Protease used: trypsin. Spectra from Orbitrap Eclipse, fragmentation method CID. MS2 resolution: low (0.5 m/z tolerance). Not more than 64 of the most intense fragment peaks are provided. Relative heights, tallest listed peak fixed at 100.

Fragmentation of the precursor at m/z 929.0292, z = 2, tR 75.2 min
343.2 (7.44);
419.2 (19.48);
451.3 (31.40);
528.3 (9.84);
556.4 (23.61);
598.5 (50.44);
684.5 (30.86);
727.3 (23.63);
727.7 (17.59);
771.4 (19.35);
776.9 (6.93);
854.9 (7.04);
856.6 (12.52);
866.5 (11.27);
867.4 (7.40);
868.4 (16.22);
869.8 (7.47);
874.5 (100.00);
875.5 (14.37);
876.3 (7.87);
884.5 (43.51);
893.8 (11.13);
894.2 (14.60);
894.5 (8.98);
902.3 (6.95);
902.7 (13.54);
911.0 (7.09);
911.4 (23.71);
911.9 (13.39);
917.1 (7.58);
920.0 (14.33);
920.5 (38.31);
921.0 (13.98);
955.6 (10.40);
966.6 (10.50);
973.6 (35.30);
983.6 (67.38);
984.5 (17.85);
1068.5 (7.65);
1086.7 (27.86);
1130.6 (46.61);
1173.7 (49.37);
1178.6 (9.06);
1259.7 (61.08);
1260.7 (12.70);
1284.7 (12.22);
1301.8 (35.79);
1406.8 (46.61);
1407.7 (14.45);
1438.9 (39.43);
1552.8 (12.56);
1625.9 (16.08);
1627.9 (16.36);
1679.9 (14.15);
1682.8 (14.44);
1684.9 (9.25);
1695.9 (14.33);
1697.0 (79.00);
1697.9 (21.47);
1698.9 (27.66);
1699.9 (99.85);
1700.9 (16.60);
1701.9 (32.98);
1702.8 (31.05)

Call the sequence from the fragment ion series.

A precursor at m/z 929.0292 with charge 2+ means a neutral mass of 1856.044 Da.

y-ion ladder, read starting at the C-terminus, from H2O plus a proton (19.018):
y1 451.3: +432.3 = K(+304.21)
y2 598.5: +147.2 = F
y3 727.7: +129.2 = E
y4 874.5: +146.8 = F
y5 973.6: +99.1 = V
y6 1086.7: +113.1 = L/I
y7 1173.7: +87.0 = S
y8 1301.8: +128.1 = Q
y9 1438.9: +137.1 = H
MH+ minus the last y ion: 418.2 = N with the terminal +304.21

b series, N-terminal residue first, counted from a proton (1.007):
b1 419.2: +418.2 = N with the terminal +304.21
b2 556.4: +137.2 = H
b3 684.5: +128.1 = Q
b4 771.4: +86.9 = S
b5 884.5: +113.1 = L/I
b6 983.6: +99.1 = V
b7 1130.6: +147.0 = F
b8 1259.7: +129.1 = E
b9 1406.8: +147.1 = F
Interval from the last b ion to the full peptide (MH+ less H2O): 432.2 = K(+304.21)

The matched sequence, (tmtpro)-NHQSLVFEFK(tmtpro), has a theoretical mass of 1856.044 Da. The ladders do not distinguish L from I.

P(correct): 0.99
Ion assignments:
mz,ion
419.2,b1
451.3,y1
528.3,a2
556.4,b2
598.5,y2
684.5,b3
727.7,y3
771.4,b4
856.6,y4-H2O or a5
866.5,b5-H2O
874.5,y4
875.5,y4+i
884.5,b5
920.5,precursor-H2O^2
955.6,y5-H2O or a6
966.6,b6-NH3
973.6,y5
983.6,b6
984.5,b6+i
1086.7,y6
1130.6,b7
1173.7,y7
1259.7,b8
1260.7,b8+i
1284.7,y8-NH3
1301.8,y8
1406.8,b9
1407.7,b9+i
1438.9,y9